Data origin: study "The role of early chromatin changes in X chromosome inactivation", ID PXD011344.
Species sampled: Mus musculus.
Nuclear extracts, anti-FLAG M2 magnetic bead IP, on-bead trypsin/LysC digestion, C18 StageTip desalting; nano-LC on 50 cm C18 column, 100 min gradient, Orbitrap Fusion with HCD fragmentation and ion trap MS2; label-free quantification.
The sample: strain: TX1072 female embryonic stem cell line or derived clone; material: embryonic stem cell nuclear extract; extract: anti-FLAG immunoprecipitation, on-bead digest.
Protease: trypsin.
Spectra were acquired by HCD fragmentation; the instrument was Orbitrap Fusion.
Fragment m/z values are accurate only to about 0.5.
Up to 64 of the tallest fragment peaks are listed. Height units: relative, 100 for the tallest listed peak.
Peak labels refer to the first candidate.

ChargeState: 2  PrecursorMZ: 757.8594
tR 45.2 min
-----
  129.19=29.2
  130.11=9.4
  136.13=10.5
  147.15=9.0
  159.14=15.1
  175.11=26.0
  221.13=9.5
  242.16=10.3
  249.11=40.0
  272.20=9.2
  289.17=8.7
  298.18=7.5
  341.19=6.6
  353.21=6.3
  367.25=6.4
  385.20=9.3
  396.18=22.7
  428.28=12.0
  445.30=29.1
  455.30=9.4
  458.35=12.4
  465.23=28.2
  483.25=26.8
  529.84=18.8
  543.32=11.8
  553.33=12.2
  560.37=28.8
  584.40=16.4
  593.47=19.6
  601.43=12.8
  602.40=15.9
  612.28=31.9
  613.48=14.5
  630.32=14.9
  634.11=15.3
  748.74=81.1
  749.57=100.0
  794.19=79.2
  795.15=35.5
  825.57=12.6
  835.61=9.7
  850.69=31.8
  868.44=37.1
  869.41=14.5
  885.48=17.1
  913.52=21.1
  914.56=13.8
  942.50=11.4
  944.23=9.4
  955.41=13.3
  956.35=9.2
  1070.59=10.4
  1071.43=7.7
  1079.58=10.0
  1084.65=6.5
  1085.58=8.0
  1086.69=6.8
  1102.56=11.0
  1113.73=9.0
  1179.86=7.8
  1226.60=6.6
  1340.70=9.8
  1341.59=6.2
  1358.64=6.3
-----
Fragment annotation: 175.11 is y1 +R, 289.17 is y2 +N, 445.30 is y3 +R, 560.37 is y4 +D, 885.48 is y7 +PLD, 634.11 is y10 2+ +FSF, 249.11 is b2 +[-17.0265]-QH, 396.18 is b3 +F, 483.25 is b4 +S, 630.32 is b5 +F, 955.41 is b8 +PLD, 1070.59 is b9 +D, 1226.60 is b10 +R, 1340.70 is b11 +N, 272.20 is y2-NH3, 428.28 is y3-NH3, 543.32 is y4-NH3, 868.44 is y7-NH3, 1102.56 is y9-NH3, 465.23 is b4-H2O, 612.28 is b5-H2O, 221.13 is a2, 455.30 is a4, 602.40 is a5, 748.74 is parent-H2O 2+, 869.41 is y7-NH3 iso1, 956.35 is b8 iso1, 1071.43 is b9 iso1, 1341.59 is b11 iso1
Interpretation: [-17.0265]-QHFSFPLDDRNR 99%
Mods: cyclisation to pyroglutamate on the N-terminus
Chemical formula: C67H95N21O20
Calculated mass: 1513.7062 Da
Precursor mass error: -1.3 ppm
Bonds covered: 8 of 11
Protein: Myb-binding protein 1A (Mybbp1a, Q7TPV4)
Protein positions: 497-508
Organism: Mus musculus
Residues whose order the peaks leave open: Q1-H2, P6-D8